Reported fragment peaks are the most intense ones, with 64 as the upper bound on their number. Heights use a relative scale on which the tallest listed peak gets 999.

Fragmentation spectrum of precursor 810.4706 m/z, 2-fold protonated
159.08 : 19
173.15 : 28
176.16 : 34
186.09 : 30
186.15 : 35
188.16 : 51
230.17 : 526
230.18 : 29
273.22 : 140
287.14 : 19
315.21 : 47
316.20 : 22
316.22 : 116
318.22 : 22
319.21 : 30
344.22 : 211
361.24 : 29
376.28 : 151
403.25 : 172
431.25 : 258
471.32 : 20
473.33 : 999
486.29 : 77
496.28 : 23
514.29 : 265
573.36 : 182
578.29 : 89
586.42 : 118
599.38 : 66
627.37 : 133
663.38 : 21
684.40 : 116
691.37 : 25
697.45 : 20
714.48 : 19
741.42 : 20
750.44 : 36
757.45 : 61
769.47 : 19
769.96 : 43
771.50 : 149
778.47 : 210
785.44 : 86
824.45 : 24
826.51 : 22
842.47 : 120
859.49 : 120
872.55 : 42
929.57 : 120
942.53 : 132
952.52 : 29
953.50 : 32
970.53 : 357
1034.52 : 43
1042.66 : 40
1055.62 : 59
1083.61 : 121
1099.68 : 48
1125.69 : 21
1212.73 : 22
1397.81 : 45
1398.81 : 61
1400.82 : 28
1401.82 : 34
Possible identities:
1. [TMT6plex]-NSM[Oxidation]IGTGQLPK[TMT6plex], probability 99%
Molecular formula: C64[13C]8H124N16[15N]2O21S | Precursor error: +9.1 ppm | Matched intensity: 74% | Bond coverage: 10 of 10 | Source protein: Serine--tRNA ligase (serS, B8FXX3) | Taxon: Desulfitobacterium hafniense | Precursor neutral mass: 1618.927 Da | Residues the ladder does not order: none
Assignments:
- y2, 473.33
- whole tag, 230.17
- b8-CH4SO, 970.53
- b3-CH4SO, 514.29
- b2, 431.25
- b1, 344.22
- p-CH4SO++, 778.47
- a2, 403.25
- y1, 376.28
- y5, 771.50
- b4-CH4SO, 627.37
- b9-CH4SO, 1083.61
- b7-CH4SO, 842.47
- y7, 929.57
- y3, 586.42
- b5-CH4SO, 684.40
- a1, 316.22
- b3, 578.29
- b6-CH4SO, 785.44
- b8, 1034.52
- y6, 872.55
- y8, 1042.66
- GQ internal, 186.09
- b4, 691.37
- y10-CH4SO, 1212.73
- y9-CH4SO, 1125.69
- a4, 663.38
- y4-NH3, 697.45
- y4, 714.48
- TGQ internal, 287.14
- GT internal, 159.08

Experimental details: Source species: Desulfitobacterium hafniense DCB-2. Cell pellets sonicated, SDS-solubilised, FASP digestion with Lys-C/trypsin, TMT10plex labelling, pooled, OFF-Gel fractionation into 12 fractions; nano RP C18 LC on Orbitrap Fusion Lumos, top-speed DDA with HCD. Recorded for this sample: strain: DCB-2; material: cells; extract: OFF-Gel peptide fraction; fraction: 12. Proteins were subjected to digestion with trypsin. MS instrument: Orbitrap Fusion Lumos | fragmentation: HCD.